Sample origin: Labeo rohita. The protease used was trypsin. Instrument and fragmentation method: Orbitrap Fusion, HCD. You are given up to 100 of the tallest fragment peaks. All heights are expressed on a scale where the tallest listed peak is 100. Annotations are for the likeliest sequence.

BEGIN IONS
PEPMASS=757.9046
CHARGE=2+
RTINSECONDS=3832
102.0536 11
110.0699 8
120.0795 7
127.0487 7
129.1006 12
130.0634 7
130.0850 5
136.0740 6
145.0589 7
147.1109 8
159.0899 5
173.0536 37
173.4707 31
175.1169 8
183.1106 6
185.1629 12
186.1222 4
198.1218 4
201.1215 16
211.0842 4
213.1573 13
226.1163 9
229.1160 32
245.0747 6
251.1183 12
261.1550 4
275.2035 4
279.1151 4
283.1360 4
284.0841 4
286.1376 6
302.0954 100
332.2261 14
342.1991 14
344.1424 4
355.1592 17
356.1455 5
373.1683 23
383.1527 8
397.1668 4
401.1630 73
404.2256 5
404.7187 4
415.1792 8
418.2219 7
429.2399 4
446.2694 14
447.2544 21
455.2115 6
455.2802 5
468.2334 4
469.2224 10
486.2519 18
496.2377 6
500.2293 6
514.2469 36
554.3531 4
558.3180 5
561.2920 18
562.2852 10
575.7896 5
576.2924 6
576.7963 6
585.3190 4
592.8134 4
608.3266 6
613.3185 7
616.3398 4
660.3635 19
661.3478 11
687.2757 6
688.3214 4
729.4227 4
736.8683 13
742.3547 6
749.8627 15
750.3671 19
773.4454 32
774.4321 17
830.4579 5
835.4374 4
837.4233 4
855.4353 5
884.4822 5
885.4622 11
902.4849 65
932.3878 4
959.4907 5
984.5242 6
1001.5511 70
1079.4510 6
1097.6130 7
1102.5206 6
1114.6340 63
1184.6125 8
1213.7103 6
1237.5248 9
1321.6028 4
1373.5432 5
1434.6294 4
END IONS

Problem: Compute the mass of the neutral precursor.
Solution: 1513.795 Da; that is (m/z − 1.00728) times 2.

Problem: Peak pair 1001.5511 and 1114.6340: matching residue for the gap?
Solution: The interval measures 113.0829 and matches leucine or isoleucine (L/I), residue mass 113.0841.

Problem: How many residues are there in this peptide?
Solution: Length: 14 residues.

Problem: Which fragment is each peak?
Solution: 147.1109: y1+; 275.2035: y2+; 332.2261: y3+; 446.2694: y4+; 561.2920: y5+; 660.3635: y6+; 773.4454: y7+; 902.4849: y8+; 1001.5511: y9+; 1114.6340: y10+; 1213.7103: y11+; 173.0536: b2+; 302.0954: b3+; 401.1630: b4+; 514.2469: b5+; 613.3185: b6+; 742.3547: b7+; 855.4353: b8+; 129.1006: y1-H2O+; 130.0850: y1-NH3+; 429.2399: y4-NH3+; 884.4822: y8-H2O+; 885.4622: y8-NH3+; 984.5242: y9-NH3+; 1097.6130: y10-NH3+; 284.0841: b3-H2O+; 383.1527: b4-H2O+; 496.2377: b5-H2O+; 837.4233: b8-H2O+; 145.0589: a2+; 373.1683: a4+; 486.2519: a5+; 585.3190: a6+; 185.1629: internal VL-CO; 186.1222: internal GK; 201.1215: internal EV-CO; 213.1573: internal VL; 229.1160: internal EV; 245.0747: internal DE; 342.1991: internal EVL; 344.1424: internal DEV; 455.2802: internal LVEL; 102.0536: imm E

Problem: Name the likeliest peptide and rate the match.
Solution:
  GDEVLVELVDNGKK: 99%

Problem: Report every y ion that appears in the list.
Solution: y1, y2, y3, y4, y5, y6, y7, y8, y9, y10 and y11.